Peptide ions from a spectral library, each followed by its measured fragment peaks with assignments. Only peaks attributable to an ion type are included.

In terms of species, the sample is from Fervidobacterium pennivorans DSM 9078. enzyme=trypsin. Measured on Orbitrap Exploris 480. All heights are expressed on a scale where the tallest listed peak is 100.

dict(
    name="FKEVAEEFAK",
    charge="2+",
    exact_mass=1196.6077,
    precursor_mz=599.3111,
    msms=[(120.081,21,"F immonium"),(129.102,100,"y1-H2O+"),(130.087,5,"y1-NH3+"),(147.113,9,"y1+"),(218.150,6,"y2+"),(259.143,3,"b2-NH3+"),(276.171,12,"b2+"),(300.155,5,"int(EVA)"),(330.128,3,"int(AEE)"),(365.218,8,"y3+"),(405.213,8,"b3+"),(494.262,5,"y4+"),(525.776,7,"y9++"),(623.304,5,"y5+"),(694.340,14,"y6+"),(793.408,17,"y7+"),(904.441,7,"y8-H2O+"),(922.451,39,"y8+"),(1050.542,3,"y9+")]
)
Estimated confidence: 0.99

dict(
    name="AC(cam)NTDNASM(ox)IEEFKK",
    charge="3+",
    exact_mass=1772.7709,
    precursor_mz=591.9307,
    msms=[(120.081,37,"F immonium"),(129.102,87,"y1-H2O+"),(130.086,22,"y1-NH3+"),(133.043,21,"C(cam) immonium"),(147.112,52,"y1+"),(204.079,74,"a2+"),(232.075,100,"b2+"),(275.207,25,"y2+"),(422.274,25,"y3+"),(551.320,23,"y4+"),(680.359,47,"y5+"),(793.438,29,"y6+"),(940.477,20,"y7+"),(963.514,30,"y8-CH4SO+"),(1027.516,32,"y8+")]
)
Estimated confidence: 0.99

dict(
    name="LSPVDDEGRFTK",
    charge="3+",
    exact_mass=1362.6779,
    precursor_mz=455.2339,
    msms=[(120.081,100,"F immonium"),(129.102,36,"y1-H2O+"),(130.086,9,"y1-NH3+"),(147.113,11,"y1+"),(173.128,15,"a2+"),(201.123,8,"b2+"),(388.527,9,"y10+++"),(484.231,8,"y8++"),(533.765,10,"y9++"),(582.290,7,"y10++"),(737.392,6,"y6+"),(852.427,6,"y7+"),(967.446,24,"y8+"),(1066.521,8,"y9+")]
)
Estimated confidence: 0.99

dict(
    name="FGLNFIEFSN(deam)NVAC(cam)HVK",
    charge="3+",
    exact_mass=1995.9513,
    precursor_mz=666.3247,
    msms=[(120.081,100,"F immonium"),(129.102,26,"y1-H2O+"),(130.086,9,"y1-NH3+"),(147.113,17,"y1+"),(205.097,14,"b2+"),(375.203,8,"int(LNF)"),(614.307,22,"y5+"),(827.418,9,"y7+"),(942.447,9,"y8+"),(1029.478,19,"y9+"),(1176.547,15,"y10+"),(1305.593,13,"y11+")]
)
Estimated confidence: 0.95

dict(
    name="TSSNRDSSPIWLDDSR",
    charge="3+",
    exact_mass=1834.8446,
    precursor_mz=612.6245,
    msms=[(159.092,61,"W immonium"),(175.119,25,"y1+"),(262.152,61,"y2+"),(377.178,19,"y3+"),(457.702,12,"b9-H2O++"),(492.206,33,"y4+"),(605.290,53,"y5+"),(791.370,100,"y6+"),(807.360,13,"a8+"),(817.344,26,"b8-H2O+"),(835.356,51,"b8+"),(904.456,15,"y7+"),(1017.496,30,"a10+"),(1045.495,40,"b10+")]
)
Estimated confidence: 0.99